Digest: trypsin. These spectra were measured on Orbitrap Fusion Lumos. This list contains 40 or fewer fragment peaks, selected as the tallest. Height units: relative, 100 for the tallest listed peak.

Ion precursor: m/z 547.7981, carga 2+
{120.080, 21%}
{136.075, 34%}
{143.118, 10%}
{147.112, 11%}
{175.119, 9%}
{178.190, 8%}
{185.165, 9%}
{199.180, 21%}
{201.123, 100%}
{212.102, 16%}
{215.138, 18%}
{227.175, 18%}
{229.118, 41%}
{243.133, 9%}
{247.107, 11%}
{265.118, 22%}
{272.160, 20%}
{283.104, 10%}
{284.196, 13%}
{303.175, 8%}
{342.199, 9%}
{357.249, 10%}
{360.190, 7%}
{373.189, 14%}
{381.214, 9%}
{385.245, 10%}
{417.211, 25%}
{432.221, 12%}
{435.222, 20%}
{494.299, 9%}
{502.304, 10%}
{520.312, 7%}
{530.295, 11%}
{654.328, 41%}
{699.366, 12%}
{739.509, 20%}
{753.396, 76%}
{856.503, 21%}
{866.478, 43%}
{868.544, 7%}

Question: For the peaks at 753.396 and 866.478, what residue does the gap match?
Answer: That is a gap of 113.082, so it matches leucine or isoleucine (L/I) (residue mass 113.084).

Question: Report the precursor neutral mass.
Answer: 1093.582 Da; that is (m/z − 1.00728) times 2.

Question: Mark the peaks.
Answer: y1 (147.112) | y3 (381.214) | y4 (494.299) | y5 (654.328) | y6 (753.396) | y7 (866.478) | b2 (229.118) | b3 (342.199) | a2 (201.123) | int(LI-CO) (199.180) | int(LI) (227.175) | int(IVC(+57.02)) (373.189) | imm. F (120.080)

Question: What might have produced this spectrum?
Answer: DLIVC(+57.02)LFSK, confident

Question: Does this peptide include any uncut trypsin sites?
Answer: No missed sites.

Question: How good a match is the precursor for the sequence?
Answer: That is an error of -2.3 ppm, since the calculated m/z is 547.7994.

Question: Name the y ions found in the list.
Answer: y1, y3, y4, y5, y6 and y7.

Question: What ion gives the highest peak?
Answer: m/z 201.123 is assigned as a2, that is, the first 2 residues (DL), charge 1+, minus CO.